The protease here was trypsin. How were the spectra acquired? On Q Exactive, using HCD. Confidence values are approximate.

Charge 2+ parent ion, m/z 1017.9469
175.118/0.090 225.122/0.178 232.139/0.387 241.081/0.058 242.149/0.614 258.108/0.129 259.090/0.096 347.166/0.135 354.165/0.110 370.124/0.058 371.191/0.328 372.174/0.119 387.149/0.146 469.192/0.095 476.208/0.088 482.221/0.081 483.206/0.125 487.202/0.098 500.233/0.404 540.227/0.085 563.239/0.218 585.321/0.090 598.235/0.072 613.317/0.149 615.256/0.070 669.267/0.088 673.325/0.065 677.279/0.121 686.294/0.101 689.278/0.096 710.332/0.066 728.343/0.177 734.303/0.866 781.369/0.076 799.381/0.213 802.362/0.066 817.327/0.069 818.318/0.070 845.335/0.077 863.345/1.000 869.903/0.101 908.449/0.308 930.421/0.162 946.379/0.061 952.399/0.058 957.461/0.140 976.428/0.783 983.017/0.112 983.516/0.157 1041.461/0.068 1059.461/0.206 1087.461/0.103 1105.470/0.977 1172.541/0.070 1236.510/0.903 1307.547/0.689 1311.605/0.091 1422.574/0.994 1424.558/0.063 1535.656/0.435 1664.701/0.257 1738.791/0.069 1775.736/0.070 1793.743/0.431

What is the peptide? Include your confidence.
LQEELDAMEIEGNSEDGR 0.99

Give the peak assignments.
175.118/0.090[y1] 225.122/0.178[b2-NH3] 232.139/0.387[y2] 241.081/0.058[internal EE-H2O] 242.149/0.614[b2] 258.108/0.129[internal QE] 259.090/0.096[internal EE] 347.166/0.135[y3] 354.165/0.110[b3-NH3] 370.124/0.058[unassigned] 371.191/0.328[b3] 372.174/0.119[internal EEL] 387.149/0.146[internal QEE] 469.192/0.095[unassigned] 476.208/0.088[y4] 482.221/0.081[b4-H2O] 483.206/0.125[b4-NH3] 487.202/0.098[internal EELD] 500.233/0.404[b4] 540.227/0.085[unassigned] 563.239/0.218[y5] 585.321/0.090[a5] 598.235/0.072[unassigned] 613.317/0.149[b5] 615.256/0.070[unassigned] 669.267/0.088[unassigned] 673.325/0.065[unassigned] 677.279/0.121[y6] 686.294/0.101[unassigned] 689.278/0.096[unassigned] 710.332/0.066[b6-H2O] 728.343/0.177[b6] 734.303/0.866[y7] 781.369/0.076[b7-H2O] 799.381/0.213[b7] 802.362/0.066[unassigned] 817.327/0.069[unassigned] 818.318/0.070[unassigned] 845.335/0.077[y8-H2O] 863.345/1.000[y8] 869.903/0.101[unassigned] 908.449/0.308[unassigned] 930.421/0.162[b8] 946.379/0.061[unassigned] 952.399/0.058[y17-H2O²⁺] 957.461/0.140[unassigned] 976.428/0.783[y9] 983.017/0.112[unassigned] 983.516/0.157[unassigned] 1041.461/0.068[b9-H2O] 1059.461/0.206[b9] 1087.461/0.103[y10-H2O] 1105.470/0.977[y10] 1172.541/0.070[b10] 1236.510/0.903[y11] 1307.547/0.689[y12] 1311.605/0.091[unassigned] 1422.574/0.994[y13] 1424.558/0.063[unassigned] 1535.656/0.435[y14] 1664.701/0.257[y15] 1738.791/0.069[unassigned] 1775.736/0.070[y16-H2O] 1793.743/0.431[y16]